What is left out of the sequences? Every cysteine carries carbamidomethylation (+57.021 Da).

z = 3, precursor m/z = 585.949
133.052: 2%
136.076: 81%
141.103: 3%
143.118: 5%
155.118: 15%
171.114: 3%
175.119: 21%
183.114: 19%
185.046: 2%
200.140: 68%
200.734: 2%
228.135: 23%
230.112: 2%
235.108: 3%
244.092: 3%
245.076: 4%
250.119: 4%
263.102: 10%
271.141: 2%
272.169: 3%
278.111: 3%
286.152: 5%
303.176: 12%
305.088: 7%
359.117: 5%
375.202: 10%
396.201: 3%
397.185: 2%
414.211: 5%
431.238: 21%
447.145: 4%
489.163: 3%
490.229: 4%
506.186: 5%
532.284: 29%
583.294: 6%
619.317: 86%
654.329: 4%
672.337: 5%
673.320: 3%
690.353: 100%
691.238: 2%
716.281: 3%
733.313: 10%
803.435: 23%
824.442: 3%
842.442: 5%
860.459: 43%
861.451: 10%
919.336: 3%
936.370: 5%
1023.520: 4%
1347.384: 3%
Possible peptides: {"NLFDENYGLASTQQR": "high"}
Modified residues: none
Theoretical neutral mass: 1754.8224 Da
Intensity explained: 86%
Backbone bonds with an ion: 12 of 14
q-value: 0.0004
From protein: NAD-specific glutamate dehydrogenase (SMACR_01896, A0A8S8ZTD9)
Position in protein: 611-625
Neutral mass: 1754.825 Da
Fragment ions:
y(6): 690.353
y(5): 619.317
immonium Y: 136.076
a(2): 200.140
y(8): 860.459
y(4): 532.284
b(2): 228.135
y(7): 803.435
y(1): 175.119
y(3): 431.238
y(2): 303.176
b(3): 375.202
b(6): 733.313
internal FD: 263.102
internal FDEN: 506.186
y(2)-NH3: 286.152
internal GL-CO: 143.118
y(3)-NH3: 414.211
y(8)-H2O: 842.442
b(8)-NH3: 936.370
internal DEN: 359.117
y(6)-H2O: 672.337
internal DE: 245.076
internal NY-CO: 250.119
y(9): 1023.520
b(4): 490.229
b(6)-NH3: 716.281
y(6)-NH3: 673.320
internal FD-CO: 235.108
internal EN: 244.092
internal GL: 171.114
internal NY: 278.111
internal TQ: 230.112

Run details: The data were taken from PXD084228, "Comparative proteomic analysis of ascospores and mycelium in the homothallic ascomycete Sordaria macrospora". The origin of the sample is Sordaria macrospora. Sample conditions: genotype: wild type; medium: SWG medium. Digestion enzyme: trypsin. Fragment spectra were generated by HCD and measured on Q Exactive HF.